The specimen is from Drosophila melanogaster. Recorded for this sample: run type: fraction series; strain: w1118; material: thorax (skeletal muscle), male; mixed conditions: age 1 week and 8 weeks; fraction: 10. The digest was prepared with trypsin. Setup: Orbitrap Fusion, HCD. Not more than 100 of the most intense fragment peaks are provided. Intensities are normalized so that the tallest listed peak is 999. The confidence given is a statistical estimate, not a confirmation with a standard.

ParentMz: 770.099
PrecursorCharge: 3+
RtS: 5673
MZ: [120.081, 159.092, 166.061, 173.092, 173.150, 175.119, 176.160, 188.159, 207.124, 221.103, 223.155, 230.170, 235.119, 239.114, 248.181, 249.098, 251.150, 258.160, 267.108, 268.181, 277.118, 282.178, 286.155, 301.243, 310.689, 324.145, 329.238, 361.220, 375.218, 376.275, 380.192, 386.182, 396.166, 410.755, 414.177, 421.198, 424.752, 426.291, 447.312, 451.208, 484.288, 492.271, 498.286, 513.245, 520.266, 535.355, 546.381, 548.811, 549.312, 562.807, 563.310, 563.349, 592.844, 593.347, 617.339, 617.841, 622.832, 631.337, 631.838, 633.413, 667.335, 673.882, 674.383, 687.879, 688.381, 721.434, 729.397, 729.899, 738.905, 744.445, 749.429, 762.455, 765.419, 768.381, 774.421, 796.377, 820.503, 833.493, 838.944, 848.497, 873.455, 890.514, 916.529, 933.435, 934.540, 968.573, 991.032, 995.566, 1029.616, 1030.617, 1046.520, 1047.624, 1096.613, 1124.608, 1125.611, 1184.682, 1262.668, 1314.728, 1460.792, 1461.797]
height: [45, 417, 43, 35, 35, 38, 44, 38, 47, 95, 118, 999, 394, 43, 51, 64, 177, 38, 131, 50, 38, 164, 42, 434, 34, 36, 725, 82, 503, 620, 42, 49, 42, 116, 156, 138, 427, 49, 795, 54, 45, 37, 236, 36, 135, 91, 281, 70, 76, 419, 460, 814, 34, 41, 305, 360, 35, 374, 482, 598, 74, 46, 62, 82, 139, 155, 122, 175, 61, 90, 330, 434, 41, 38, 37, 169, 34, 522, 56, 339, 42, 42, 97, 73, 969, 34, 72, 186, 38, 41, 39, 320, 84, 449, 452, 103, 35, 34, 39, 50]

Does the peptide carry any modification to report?
Yes; a TMT 6/10/11-plex tag on the N-terminus and a TMT 6/10/11-plex tag on K16.

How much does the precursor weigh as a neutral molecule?
In daltons, 2307.275, from (m/z − 1.00728) × 3.

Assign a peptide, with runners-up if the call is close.
(tmt)-VPHWVFEHLTAESVAK(tmt) (confidence 99%)

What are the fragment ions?
376.28 is y(1) | 447.31 is y(2) | 546.38 is y(3) | 633.41 is y(4) | 762.46 is y(5) | 833.49 is y(6) | 934.54 is y(7) | 1047.62 is y(8) | 1184.68 is y(9) | 592.84 is y(9)^2+ | 1460.79 is y(11) | 329.24 is b(1) | 426.29 is b(2) | 563.35 is b(3) | 282.18 is b(3)^2+ | 749.43 is b(4) | 375.22 is b(4)^2+ | 848.50 is b(5) | 424.75 is b(5)^2+ | 995.57 is b(6) | 498.29 is b(6)^2+ | 1124.61 is b(7) | 562.81 is b(7)^2+ | 631.34 is b(8)^2+ | 687.88 is b(9)^2+ | 744.45 is y(5)-18 | 916.53 is y(7)-18 | 1029.62 is y(8)-18 | 729.40 is b(10)-18^2+ | 301.24 is a(1) | 535.36 is a(3) | 721.43 is a(4) | 820.50 is a(5) | 1096.61 is a(7) | 173.09 is internal TA | 207.12 is internal PH-28 | 223.16 is internal HL-28 | 235.12 is internal PH | 239.11 is internal EH-28 | 249.10 is internal EH-18 | 251.15 is internal HL | 258.16 is internal WV-28 | 267.11 is internal EH | 277.12 is internal FE | 286.16 is internal WV | 324.15 is internal HW | 380.19 is internal EHL | 396.17 is internal FEH-18 | 414.18 is internal FEH | 421.20 is internal PHW | 513.25 is internal VFEH | 520.27 is internal PHWV | 667.34 is internal PHWVF | 796.38 is internal PHWVFE | 120.08 is imm(F) | 159.09 is imm(W) | 230.17 is whole tag | 563.31 is b(7)^2+ M+1 | 593.35 is y(9)^2+ M+1 | 631.84 is b(8)^2+ M+1 | 729.90 is b(10)-18^2+ M+1 | 1030.62 is y(8)-18 M+1 | 1125.61 is b(7) M+1 | 1461.80 is y(11) M+1

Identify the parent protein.
Endonuclease (EndoG, Q7JXB9), residues 103 to 118.

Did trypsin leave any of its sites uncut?
None present.